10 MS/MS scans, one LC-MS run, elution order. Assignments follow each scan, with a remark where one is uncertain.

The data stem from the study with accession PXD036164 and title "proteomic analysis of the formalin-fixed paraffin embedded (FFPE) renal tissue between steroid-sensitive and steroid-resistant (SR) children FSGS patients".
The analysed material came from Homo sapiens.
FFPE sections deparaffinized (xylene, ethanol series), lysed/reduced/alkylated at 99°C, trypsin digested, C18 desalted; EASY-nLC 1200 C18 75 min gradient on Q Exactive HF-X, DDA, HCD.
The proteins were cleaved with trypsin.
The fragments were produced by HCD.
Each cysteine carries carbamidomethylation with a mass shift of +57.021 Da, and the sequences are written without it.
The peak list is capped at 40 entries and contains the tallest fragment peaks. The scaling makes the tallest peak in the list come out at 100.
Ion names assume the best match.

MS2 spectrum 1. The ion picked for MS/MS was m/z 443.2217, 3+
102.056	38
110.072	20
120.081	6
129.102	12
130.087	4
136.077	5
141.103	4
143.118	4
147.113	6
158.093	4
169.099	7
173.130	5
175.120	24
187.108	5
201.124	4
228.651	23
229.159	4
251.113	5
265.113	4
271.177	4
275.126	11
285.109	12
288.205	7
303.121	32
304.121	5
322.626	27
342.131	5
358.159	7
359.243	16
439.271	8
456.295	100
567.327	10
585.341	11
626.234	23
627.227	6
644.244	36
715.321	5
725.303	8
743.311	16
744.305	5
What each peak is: 102.056 is Imm-E, 136.077 is Imm-Y, 158.093 is y(1)-17, 175.120 is y(1), 228.651 is y(4)(2+), 439.271 is y(4)-17, 456.295 is y(4), 567.327 is y(5)-18, 585.341 is y(5), 715.321 is a(6), 725.303 is b(6)-18, 743.311 is b(6)
Hits:
  ALTYM[+15.9949]M[+15.9949]EALPR, leaning
  ALTYM[+15.9949]M[+15.9949]EAPLR, doubtful
Measured neutral mass: 1326.643 Da

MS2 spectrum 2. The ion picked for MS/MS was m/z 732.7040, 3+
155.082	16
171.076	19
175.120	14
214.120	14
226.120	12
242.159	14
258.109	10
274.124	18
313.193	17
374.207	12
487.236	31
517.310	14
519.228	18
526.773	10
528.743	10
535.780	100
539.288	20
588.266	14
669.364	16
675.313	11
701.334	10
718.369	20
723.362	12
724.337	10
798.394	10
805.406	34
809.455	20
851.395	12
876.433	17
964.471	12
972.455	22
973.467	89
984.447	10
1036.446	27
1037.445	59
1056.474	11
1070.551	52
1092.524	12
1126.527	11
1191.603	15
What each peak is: 155.082 is b(2)-18, 226.120 is b(3)-18, 526.773 is y(12)-18(2+), 535.780 is y(12)(2+), 588.266 is b(6), 701.334 is y(8)-17, 718.369 is y(8), 798.394 is b(8), 805.406 is y(9), 876.433 is y(10), 1070.551 is y(12), 1126.527 is b(11)
Hits:
  ATASEQPLAQEPPASGGSPATTK, fairly confident
Formula: C92H150N26O36
Backbone bonds with an ion: 6 of 22
Protein: Ladinin-1 (LAD1, O00515)
Measured neutral mass: 2195.090 Da

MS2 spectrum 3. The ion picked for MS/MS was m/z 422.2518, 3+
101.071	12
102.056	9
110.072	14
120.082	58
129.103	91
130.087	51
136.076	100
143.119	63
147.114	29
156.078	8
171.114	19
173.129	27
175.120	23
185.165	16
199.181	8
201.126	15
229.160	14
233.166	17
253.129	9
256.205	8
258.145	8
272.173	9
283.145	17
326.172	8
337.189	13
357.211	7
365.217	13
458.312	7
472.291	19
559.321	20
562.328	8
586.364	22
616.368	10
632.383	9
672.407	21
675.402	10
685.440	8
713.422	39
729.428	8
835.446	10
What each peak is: 101.071 is Imm-Q, 102.056 is Imm-E, 120.082 is Imm-F, 129.103 is y(1)-18, 130.087 is y(1)-17, 136.076 is Imm-Y, 147.114 is y(1), 258.145 is y(2)-17, 283.145 is a(2), 326.172 is internal PEV, 357.211 is y(6)(2+), 616.368 is y(5), 713.422 is y(6)
Hits:
  YFLKPEVLQK, fairly confident
Formula: C62H97N13O15
Backbone bonds with an ion: 3 of 9
Protein: Neutral cholesterol ester hydrolase 1 (NCEH1, Q6PIU2)
Measured neutral mass: 1263.734 Da

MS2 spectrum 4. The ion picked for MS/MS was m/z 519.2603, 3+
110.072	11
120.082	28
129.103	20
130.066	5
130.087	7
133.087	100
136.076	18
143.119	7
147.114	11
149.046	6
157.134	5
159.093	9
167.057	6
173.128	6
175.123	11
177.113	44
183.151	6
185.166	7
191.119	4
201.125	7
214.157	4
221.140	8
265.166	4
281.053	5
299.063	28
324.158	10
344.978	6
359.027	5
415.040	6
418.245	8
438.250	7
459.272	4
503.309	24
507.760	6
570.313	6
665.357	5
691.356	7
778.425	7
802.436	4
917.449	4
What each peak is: 120.082 is Imm-F, 159.093 is Imm-W, 191.119 is a(2), 418.245 is y(4), 507.760 is y(9)(2+), 691.356 is y(6), 917.449 is y(8)
Hits:
  FAPPEPPESWSGVR, fairly confident
Formula: C72H102N18O21
Backbone bonds with an ion: 4 of 13
Protein: Cocaine esterase (CES2, O00748)
Measured neutral mass: 1554.759 Da

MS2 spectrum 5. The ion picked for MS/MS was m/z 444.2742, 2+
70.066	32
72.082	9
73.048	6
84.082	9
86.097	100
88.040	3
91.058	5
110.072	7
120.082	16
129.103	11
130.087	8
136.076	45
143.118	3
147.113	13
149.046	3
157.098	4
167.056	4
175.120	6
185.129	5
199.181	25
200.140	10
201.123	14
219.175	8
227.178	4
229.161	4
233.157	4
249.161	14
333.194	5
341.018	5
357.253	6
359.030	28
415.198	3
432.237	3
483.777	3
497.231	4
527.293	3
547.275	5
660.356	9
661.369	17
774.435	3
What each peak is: 72.082 is Imm-V, 84.082 is Imm-K-17, 86.097 is Imm-L/I, 88.040 is Imm-D, 129.103 is y(1)-18, 130.087 is y(1)-17, 147.113 is y(1), 199.181 is a(2), 227.178 is b(2), 661.369 is y(6), 774.435 is y(7)
Hits:
  ILGSDRVK, tentative
  ILAEKWK, tentative
Measured neutral mass: 886.534 Da

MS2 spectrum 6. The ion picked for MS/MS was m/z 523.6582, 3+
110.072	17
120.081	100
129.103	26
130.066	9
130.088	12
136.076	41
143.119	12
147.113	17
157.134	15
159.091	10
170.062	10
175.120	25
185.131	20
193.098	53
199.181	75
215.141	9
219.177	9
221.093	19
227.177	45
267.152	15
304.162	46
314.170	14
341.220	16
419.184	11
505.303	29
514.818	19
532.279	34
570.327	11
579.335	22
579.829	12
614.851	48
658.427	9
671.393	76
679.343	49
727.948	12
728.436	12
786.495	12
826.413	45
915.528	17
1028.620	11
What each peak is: 157.134 is a(2), 175.120 is y(1), 185.131 is b(2), 579.829 is y(11)(2+), 728.436 is y(14)(2+)
Hits:
  LALLNASLVKGNLSR, fairly confident
Formula: C69H125N21O20
Backbone bonds with an ion: 4 of 14
Protein: BAI1-associated protein 3 (BAIAP3, O94812)
Measured neutral mass: 1567.953 Da

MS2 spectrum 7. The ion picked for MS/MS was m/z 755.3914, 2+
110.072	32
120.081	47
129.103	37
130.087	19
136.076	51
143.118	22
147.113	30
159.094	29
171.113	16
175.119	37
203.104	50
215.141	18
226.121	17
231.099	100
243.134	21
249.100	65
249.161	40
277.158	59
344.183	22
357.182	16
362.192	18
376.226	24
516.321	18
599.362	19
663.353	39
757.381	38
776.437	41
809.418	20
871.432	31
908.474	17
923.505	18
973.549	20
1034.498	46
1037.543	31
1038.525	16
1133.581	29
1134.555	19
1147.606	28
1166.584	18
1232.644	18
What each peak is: 120.081 is Imm-F, 129.103 is y(1)-18, 130.087 is y(1)-17, 147.113 is y(1), 203.104 is a(2), 231.099 is b(2), 344.183 is b(3), 516.321 is y(4), 663.353 is y(5), 776.437 is y(6), 923.505 is y(7), 973.549 is y(8)-64, 1037.543 is y(8), 1166.584 is y(9)
Hits:
  TELENFIM[+15.9949]QQIK, confident
Formula: C66H108N16O22S
Backbone bonds with an ion: 8 of 11
Protein: UDP-glucuronosyltransferase 2B7 (UGT2B7, P16662)
Measured neutral mass: 1508.768 Da

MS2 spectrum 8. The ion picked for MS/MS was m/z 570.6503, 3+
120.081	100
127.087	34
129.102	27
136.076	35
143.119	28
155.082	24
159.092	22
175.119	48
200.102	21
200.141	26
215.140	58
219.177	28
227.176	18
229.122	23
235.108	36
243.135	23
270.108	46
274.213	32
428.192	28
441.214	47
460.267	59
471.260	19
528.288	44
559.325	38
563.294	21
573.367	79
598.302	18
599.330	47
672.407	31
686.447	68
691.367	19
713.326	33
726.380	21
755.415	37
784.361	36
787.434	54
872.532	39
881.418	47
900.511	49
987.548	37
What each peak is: 175.119 is y(1), 200.141 is a(2), 471.260 is y(4), 528.288 is y(5), 599.330 is y(6), 691.367 is y(14)(2+), 755.415 is y(8)
Hits:
  NITDELGVLGVAGPQAR, fairly confident
Formula: C73H124N22O25
Backbone bonds with an ion: 6 of 16
Protein: Dimethylglycine dehydrogenase, mitochondrial (DMGDH, Q9UI17)
Measured neutral mass: 1708.929 Da

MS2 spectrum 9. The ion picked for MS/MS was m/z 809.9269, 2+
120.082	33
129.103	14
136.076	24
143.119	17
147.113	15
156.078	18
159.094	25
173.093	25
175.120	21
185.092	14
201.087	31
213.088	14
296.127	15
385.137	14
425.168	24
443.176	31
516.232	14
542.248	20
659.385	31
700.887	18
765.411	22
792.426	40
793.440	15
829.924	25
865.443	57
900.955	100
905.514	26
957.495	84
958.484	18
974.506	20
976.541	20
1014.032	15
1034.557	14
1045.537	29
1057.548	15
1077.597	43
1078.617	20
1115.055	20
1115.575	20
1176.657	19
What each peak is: 120.082 is Imm-F, 129.103 is y(1)-18, 147.113 is y(1), 185.092 is a(2), 213.088 is b(2), 296.127 is b(3)-18, 425.168 is b(4)-18, 443.176 is b(4), 542.248 is b(5), 792.426 is y(8), 905.514 is y(9), 976.541 is y(10), 1077.597 is y(11), 1176.657 is y(12)
Hits:
  DPTEVTAIGAVEAAFK, fairly confident
Formula: C72H115N17O25
Backbone bonds with an ion: 7 of 15
Protein: Pyruvate kinase PKLR (PKLR, P30613)
Measured neutral mass: 1617.839 Da

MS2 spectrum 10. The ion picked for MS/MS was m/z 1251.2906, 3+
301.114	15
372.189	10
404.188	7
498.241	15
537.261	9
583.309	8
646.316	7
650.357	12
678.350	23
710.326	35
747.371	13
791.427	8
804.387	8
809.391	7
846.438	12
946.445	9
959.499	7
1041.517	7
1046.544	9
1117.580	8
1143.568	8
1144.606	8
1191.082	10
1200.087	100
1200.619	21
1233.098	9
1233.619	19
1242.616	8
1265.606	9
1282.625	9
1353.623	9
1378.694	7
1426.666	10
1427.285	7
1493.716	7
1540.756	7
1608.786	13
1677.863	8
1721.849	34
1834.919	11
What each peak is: 301.114 is b(3), 498.241 is y(4), 710.326 is y(6), 809.391 is y(7), 946.445 is y(8), 1233.098 is y(22)(2+), 1265.606 is y(11), 1282.625 is y(23)(2+), 1834.919 is y(16)
Hits:
  GENVATTEVADTVGLVDFVQEVNVYGVHVPDHEGR, fairly confident
Formula: C163H251N45O57
Backbone bonds with an ion: 9 of 34
Protein: Long-chain fatty acid transport protein 2 (SLC27A2, O14975)
Measured neutral mass: 3750.850 Da